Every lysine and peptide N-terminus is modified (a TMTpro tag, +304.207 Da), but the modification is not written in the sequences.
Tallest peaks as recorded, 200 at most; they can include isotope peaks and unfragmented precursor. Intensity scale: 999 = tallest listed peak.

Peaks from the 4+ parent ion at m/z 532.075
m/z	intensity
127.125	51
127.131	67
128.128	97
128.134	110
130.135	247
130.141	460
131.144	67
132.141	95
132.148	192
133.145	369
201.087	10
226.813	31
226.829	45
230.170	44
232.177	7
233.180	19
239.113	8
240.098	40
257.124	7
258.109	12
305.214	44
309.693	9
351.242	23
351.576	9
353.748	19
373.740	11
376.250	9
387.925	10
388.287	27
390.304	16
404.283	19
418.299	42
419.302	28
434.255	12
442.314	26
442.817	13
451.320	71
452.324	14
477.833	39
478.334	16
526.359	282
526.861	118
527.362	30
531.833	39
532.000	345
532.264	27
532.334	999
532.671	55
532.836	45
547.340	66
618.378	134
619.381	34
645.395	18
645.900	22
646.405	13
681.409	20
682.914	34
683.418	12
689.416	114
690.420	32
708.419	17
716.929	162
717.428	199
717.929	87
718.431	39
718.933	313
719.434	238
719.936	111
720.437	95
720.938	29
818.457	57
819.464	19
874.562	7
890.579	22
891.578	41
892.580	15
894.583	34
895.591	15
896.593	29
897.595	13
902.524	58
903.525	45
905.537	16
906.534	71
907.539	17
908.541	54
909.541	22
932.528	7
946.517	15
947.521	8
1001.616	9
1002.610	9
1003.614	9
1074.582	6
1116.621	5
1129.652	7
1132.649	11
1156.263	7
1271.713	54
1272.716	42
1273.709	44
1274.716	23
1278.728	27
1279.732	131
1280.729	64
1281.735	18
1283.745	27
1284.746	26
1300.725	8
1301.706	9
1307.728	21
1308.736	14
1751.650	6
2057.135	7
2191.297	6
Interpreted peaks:
| m/z | ion |
|---|---|
| 451.320 | y(1) +K |
| 442.314 | y(2)++ +K |
| 477.833 | y(3)++ +A |
| 526.359 | y(4)++ +P |
| 351.242 | y(4)+++ |
| 718.933 | y(7)++ +EQQ |
| 418.299 | b(1) +I |
| 547.340 | b(2) +E |
| 618.378 | b(3) +A |
| 689.416 | b(4) +A |
| 818.457 | b(5) +E |
| 946.517 | b(6) +Q |
| 1074.582 | b(7) +Q |
| 645.900 | y(6)-NH3++ |
| 390.304 | a(1) |
| 201.087 | EA internal |
| 240.098 | EQ-H2O internal |
| 257.124 | QQ internal |
| 258.109 | EQ internal |
| 305.214 | intact tag |
| 127.125 | reporter |
| 127.131 | reporter |
| 128.128 | reporter |
| 128.134 | reporter |
| 130.135 | reporter |
| 130.141 | reporter |
| 131.144 | reporter |
| 132.141 | reporter |
| 132.148 | reporter |
| 133.145 | reporter |
| 351.576 | y(4)+++ 13C |
| 442.817 | y(2)++ 13C |
| 452.324 | y(1) 13C |
| 478.334 | y(3)++ 13C |
| 526.861 | y(4)++ 13C |
| 527.362 | y(4)++ 13C2 |
| 619.381 | b(3) 13C |
| 646.405 | y(6)-NH3++ 13C |
| 690.420 | b(4) 13C |
| 719.434 | y(7)++ 13C |
| 719.936 | y(7)++ 13C2 |
| 720.437 | y(7)++ 13C3 |
| 819.464 | b(5) 13C |
| 947.521 | b(6) 13C |
Interpretation: IEAAEQQPAKK (confidence 99%)
Modifications: only the fixed ones
Molecular formula: C76[13C]21H164N18[15N]6O27
Theoretical neutral mass: 2124.2724 Da
Observed mass: 2124.271 Da
Residues the ladder does not order: none

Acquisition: The sample was obtained from Bdellovibrio bacteriovorus HD100. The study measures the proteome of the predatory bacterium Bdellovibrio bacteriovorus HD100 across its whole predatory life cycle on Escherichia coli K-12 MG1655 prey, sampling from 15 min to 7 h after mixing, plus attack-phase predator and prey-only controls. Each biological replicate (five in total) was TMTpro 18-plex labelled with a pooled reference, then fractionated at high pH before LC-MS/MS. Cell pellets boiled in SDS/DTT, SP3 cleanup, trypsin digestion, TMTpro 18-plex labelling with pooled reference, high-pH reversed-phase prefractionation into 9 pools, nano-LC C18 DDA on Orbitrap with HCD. Recorded for this sample: strain: HD100 and K-12 MG1655; material: cell pellet; genotype: wild type; medium: Ca/HEPES buffer. Digested with trypsin. The instrument in this experiment was Orbitrap Fusion Lumos.